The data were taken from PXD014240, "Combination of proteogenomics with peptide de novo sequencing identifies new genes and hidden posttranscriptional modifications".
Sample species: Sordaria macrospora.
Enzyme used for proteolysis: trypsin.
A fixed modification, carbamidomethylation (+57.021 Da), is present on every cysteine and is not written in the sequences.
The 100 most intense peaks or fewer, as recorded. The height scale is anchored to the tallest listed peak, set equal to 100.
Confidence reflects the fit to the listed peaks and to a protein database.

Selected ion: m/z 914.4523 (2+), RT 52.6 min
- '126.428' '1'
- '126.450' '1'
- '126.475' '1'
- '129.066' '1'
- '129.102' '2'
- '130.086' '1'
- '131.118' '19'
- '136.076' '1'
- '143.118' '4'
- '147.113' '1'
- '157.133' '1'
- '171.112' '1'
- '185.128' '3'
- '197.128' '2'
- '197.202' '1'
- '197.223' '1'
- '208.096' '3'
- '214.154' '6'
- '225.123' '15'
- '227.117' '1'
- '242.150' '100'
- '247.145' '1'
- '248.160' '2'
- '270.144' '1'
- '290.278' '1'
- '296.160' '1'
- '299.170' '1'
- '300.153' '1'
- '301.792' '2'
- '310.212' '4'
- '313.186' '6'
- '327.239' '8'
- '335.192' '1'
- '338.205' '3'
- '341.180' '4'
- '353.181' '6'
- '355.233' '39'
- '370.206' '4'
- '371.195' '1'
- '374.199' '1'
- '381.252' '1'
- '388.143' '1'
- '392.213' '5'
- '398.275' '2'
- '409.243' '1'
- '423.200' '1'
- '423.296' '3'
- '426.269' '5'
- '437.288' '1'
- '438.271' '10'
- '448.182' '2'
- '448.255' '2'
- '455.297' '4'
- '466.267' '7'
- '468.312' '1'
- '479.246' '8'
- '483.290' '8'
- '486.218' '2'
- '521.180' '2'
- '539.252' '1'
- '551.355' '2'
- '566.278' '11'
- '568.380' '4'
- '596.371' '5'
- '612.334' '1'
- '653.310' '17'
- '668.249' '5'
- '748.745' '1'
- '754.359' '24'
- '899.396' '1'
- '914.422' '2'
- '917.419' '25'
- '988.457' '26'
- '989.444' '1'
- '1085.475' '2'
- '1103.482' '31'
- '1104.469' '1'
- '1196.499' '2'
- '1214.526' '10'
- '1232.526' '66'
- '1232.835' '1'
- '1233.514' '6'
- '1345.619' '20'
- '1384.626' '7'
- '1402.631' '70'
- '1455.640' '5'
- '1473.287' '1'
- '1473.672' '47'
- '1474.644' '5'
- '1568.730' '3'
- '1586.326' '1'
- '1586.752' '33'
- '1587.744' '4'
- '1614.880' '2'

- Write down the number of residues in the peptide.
  18 residues.

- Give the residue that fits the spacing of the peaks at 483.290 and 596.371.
  The gap equals 113.081 and corresponds to leucine or isoleucine (L/I), which has a residue mass of 113.084.

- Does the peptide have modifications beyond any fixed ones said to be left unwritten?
  No.

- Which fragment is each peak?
  147.113 y1
248.160 y2
335.192 y3
392.213 y4
479.246 y5
566.278 y6
653.310 y7
754.359 y8
917.419 y9
988.457 y10
1103.482 y11
1232.526 y12
1345.619 y13
1402.631 y14
1473.672 y15
1586.752 y16
242.150 b2
355.233 b3
426.269 b4
483.290 b5
596.371 b6
129.102 y1-H2O
130.086 y1-NH3
374.199 y4-H2O
486.218 y10-NH3 2+
1085.475 y11-H2O
1214.526 y12-H2O
1384.626 y14-H2O
1568.730 y16-H2O
225.123 b2-NH3
338.205 b3-NH3
409.243 b4-NH3
466.267 b5-NH3
214.154 a2
327.239 a3
398.275 a4
455.297 a5
568.380 a6
129.066 internal AG
143.118 internal GI-CO
157.133 internal LA-CO
171.112 internal GI
185.128 internal LA
300.153 internal GIE
313.186 internal QLA
370.206 internal QLAG
371.195 internal AGIE
136.076 imm Y
1587.744 y16 isotope

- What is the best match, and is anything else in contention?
  LQLAGIEDAYTSSSGSTK
Probability correct: 99%
Also possible: none

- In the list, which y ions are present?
  y1, y2, y3, y4, y5, y6, y7, y8, y9, y10, y11, y12, y13, y14, y15 and y16.